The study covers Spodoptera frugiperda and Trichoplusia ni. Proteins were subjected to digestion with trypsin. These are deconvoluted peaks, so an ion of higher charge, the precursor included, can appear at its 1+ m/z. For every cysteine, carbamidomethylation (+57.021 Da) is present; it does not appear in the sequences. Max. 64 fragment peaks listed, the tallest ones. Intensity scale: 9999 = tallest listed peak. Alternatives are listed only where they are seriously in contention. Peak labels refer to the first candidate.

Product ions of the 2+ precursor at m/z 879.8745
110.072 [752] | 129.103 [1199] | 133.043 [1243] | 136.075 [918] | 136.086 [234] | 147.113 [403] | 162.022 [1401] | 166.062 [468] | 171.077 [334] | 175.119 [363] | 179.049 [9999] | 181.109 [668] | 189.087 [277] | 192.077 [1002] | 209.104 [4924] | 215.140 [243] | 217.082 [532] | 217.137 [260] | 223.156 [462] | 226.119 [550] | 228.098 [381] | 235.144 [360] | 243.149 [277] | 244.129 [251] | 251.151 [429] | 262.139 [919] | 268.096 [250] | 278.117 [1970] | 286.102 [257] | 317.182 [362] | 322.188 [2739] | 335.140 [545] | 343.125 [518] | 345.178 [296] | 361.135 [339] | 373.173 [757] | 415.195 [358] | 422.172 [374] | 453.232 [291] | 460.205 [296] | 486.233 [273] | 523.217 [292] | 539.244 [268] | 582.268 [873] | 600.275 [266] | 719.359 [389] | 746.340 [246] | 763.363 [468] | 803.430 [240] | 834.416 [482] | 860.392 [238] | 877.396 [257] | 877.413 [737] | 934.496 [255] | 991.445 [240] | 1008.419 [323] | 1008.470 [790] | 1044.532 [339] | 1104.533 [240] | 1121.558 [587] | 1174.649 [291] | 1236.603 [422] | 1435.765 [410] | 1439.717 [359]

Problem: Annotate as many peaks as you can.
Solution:
133.043,Imm-C(cam)
136.075,Imm-Y
179.049,y1
226.119,b2-NH3
243.149,b2
244.129,int. SGV
278.117,y2
335.140,y3
345.178,int. TSGV
361.135,int. DTSG
415.195,b4
422.172,y4
486.233,b5
523.217,y5
582.268,b6-H2O
600.275,b6
877.396,b8
1008.419,b9

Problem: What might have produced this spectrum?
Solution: NKGDANYNMLDTSGVC, almost certain, 99%

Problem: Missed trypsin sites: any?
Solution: n = 1; after K2.